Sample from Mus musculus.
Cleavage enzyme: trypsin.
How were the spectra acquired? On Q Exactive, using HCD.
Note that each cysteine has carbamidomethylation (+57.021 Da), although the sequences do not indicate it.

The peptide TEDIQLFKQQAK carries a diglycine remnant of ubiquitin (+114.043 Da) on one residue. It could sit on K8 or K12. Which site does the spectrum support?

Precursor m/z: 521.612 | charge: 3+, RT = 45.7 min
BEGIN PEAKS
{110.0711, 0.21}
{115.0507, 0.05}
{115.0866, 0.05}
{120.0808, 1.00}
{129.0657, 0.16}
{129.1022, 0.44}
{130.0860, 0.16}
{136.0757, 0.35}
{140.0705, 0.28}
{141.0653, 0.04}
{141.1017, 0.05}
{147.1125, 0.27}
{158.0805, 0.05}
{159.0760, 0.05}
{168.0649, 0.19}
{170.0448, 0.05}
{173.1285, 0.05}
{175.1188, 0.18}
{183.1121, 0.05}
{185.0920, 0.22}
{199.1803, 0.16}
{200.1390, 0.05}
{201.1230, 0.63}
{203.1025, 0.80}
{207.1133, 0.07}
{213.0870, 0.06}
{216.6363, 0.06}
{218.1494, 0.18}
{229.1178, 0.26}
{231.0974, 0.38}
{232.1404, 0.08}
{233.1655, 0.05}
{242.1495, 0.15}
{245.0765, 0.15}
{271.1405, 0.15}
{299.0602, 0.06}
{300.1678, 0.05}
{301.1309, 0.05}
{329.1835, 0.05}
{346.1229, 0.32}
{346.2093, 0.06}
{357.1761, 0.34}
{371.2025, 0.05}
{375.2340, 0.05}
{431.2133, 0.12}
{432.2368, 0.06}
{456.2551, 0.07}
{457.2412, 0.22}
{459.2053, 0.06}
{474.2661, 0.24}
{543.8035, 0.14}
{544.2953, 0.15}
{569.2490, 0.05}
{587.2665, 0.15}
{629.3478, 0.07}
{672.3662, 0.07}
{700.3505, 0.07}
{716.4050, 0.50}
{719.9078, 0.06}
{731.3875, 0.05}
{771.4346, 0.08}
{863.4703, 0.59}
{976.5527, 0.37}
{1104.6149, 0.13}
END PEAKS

K8 is the site: TEDIQLFK(gg)QQAK. The ions y1 at 147.1125, y2 at 218.1494 and y4 at 474.2661 fit K8 and not K12.

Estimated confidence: confident, 99%
Assigned peaks: 120.0808 imm. F; 129.1022 y1-H2O; 130.0860 y1-NH3; 147.1125 y1; 200.1390 y2-H2O; 201.1230 y2-NH3; 203.1025 a2; 213.0870 b2-H2O; 218.1494 y2; 229.1178 internal DI; 231.0974 b2; 242.1495 internal IQ; 245.0765 internal ED; 329.1835 y3-NH3; 346.1229 b3; 346.2093 y3; 357.1761 internal DIQ; 371.2025 internal K(gg)Q; 431.2133 a4; 432.2368 y6²⁺; 456.2551 y4-H2O; 457.2412 y4-NH3; 459.2053 b4; 474.2661 y4; 544.2953 y8-NH3²⁺; 587.2665 b5; 700.3505 b6; 716.4050 y5; 731.3875 y11²⁺; 863.4703 y6; 976.5527 y7; 1104.6149 y8